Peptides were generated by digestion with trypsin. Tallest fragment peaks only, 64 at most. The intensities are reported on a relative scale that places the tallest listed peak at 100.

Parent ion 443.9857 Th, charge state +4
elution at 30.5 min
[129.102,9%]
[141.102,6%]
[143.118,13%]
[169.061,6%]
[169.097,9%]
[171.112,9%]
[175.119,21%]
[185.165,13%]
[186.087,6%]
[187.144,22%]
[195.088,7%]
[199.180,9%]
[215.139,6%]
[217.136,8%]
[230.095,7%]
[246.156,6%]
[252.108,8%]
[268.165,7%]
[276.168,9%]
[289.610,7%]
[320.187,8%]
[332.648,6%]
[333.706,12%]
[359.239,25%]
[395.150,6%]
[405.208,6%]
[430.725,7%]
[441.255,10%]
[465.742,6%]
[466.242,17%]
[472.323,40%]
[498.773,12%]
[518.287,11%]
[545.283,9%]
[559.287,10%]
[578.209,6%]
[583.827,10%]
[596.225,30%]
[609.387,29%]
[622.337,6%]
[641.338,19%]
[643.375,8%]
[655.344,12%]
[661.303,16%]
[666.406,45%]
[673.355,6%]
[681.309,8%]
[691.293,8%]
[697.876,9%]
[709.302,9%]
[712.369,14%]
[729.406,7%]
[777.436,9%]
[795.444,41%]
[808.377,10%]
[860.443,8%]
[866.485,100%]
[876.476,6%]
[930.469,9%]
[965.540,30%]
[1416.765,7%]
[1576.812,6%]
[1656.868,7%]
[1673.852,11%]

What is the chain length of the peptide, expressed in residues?
It has 16 residues.

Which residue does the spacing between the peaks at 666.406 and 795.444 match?
The residue matching the gap of 129.038 is glutamate (E), residue mass 129.043.

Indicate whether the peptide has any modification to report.
Yes, specifically carbamidomethylation on C3.

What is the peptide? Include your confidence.
- VPC(cam)HNSLVAEGHLLAR | 99%

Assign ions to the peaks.
- y1 +R, 175.119
- y2 +A, 246.156
- y3 +L, 359.239
- y4 +L, 472.323
- y5 +H, 609.387
- y6 +G, 666.406
- y6²⁺, 333.706
- y7 +E, 795.444
- y8 +A, 866.485
- y9 +V, 965.540
- y13, 1416.765
- y14 +C(cam), 1576.812
- y15 +P, 1673.852
- b7, 808.377
- y7-H2O, 777.436
- internal VA-CO, 143.118
- internal VA, 171.112
- internal GH, 195.088
- internal HN, 252.108
- internal PC(cam)H, 395.150
- internal PC(cam)HNS, 596.225

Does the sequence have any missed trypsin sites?
No missed cleavages.

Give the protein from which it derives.
D-lactate dehydrogenase (SMACR_01464, A0A8S8ZUD3), residues 338 to 353.

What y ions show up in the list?
y1, y2, y3, y4, y5, y6, y7, y8, y9, y13, y14 and y15.

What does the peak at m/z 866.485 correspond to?
m/z 866.485 represents y8, namely the last 8 residues (AEGHLLAR), charge 1+.